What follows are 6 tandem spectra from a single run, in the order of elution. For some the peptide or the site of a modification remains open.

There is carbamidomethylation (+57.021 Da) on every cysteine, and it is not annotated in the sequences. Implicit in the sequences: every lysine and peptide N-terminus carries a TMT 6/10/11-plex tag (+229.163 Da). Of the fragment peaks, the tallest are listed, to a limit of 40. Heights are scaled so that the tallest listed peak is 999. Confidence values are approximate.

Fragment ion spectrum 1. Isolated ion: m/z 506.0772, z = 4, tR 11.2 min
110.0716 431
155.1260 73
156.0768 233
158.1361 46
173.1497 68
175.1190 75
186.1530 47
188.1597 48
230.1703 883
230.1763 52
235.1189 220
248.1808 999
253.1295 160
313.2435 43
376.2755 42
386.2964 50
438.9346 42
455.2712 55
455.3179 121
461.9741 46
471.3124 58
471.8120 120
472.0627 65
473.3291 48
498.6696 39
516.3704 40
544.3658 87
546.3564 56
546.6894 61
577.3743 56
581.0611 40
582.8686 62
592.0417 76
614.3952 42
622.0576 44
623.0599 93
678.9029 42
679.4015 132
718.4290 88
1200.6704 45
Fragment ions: nothing assigned
Leading candidate: no confident match

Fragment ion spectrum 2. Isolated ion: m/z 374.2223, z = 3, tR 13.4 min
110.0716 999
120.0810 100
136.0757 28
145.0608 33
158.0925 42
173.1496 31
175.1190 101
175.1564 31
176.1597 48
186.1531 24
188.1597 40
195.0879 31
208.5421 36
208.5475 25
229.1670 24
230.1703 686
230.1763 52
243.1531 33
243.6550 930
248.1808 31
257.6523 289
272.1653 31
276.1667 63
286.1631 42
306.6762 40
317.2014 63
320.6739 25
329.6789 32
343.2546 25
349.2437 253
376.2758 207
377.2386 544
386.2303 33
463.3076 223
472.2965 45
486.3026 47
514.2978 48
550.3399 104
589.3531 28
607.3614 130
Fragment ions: nothing assigned
Leading candidate: unknown

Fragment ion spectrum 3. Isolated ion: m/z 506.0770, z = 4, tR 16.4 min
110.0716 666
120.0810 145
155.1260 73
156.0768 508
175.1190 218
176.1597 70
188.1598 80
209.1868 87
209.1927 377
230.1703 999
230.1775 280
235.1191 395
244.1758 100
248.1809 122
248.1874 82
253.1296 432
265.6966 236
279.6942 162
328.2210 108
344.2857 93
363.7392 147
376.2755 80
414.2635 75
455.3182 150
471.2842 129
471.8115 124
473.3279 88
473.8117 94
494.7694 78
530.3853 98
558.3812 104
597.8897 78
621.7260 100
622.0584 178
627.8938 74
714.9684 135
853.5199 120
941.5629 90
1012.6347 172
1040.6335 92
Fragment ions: nothing assigned
Leading candidate: not identified

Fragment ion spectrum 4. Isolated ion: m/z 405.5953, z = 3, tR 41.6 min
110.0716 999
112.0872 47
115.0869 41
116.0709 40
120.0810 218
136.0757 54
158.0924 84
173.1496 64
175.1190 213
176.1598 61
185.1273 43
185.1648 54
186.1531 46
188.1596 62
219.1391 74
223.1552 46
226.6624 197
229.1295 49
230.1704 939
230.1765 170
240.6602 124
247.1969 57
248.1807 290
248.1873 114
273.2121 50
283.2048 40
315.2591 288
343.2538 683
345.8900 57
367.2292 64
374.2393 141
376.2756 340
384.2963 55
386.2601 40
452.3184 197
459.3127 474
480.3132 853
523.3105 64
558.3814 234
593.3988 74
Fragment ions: nothing assigned
Leading candidate: no confident match

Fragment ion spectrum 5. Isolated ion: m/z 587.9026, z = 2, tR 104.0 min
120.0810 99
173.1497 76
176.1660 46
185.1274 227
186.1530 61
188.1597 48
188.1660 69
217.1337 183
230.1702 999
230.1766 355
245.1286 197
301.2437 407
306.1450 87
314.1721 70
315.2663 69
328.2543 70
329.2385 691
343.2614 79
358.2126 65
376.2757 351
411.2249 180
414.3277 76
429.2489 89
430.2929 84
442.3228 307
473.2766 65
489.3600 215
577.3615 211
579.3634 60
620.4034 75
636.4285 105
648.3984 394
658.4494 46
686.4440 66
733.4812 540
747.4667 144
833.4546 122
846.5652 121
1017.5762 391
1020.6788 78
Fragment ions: nothing assigned
Leading candidate: unidentified

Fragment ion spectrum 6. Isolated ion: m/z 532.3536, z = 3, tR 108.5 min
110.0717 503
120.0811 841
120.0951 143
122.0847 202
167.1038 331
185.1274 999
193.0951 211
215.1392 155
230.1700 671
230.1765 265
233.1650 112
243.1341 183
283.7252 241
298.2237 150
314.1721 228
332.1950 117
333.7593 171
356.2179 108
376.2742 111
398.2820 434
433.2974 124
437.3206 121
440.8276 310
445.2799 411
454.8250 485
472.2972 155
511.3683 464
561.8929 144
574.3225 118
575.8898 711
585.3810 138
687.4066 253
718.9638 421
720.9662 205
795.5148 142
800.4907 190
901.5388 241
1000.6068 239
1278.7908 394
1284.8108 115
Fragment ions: nothing assigned
Leading candidate: unknown

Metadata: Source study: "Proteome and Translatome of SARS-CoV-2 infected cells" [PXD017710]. Origin (species): Homo sapiens. Recorded for this sample: run type: fraction series; material: cells; fraction: 8. The digesting enzyme was trypsin. Instrument used: Q Exactive HF. Fragmentation used: HCD.